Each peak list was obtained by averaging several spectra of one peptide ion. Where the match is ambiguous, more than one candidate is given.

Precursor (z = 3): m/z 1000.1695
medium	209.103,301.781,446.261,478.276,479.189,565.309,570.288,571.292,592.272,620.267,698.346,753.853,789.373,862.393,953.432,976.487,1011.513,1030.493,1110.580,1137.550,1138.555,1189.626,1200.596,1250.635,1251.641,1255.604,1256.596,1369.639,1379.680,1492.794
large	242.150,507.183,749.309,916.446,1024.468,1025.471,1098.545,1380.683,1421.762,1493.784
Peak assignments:
446.261 → y4
698.346 → y6
1011.513 → y9
1110.580 → y10
1421.762 → y13
1492.794 → y14
976.487 → y28+++
242.150 → b3
478.276 → b5
565.309 → b6
1369.639 → b14
753.853 → b15++
789.373 → b16++
1493.784 → y14 iso1
Rank 1: AAVVHSGGM[Oxidation]DEVSLHAPTIVAELHDGEIK
Probability: 90%
Alternative assignments: nothing close
Mods: oxidation on M9; Chemical formula: C129H208N36O44S; Calculated mass: 2997.4866 Da; Bond coverage: 11 of 28; Protein match: Bifunctional protein TrpGD (trpGD, P00904); Species: Escherichia coli; Residues whose order the peaks leave open: A2-V3, V4-H5, G7-L14, P17-I19, A21-L23, H24-D25, G26-K29

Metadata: Origin (species): Escherichia coli. Ions fragmented via HCD.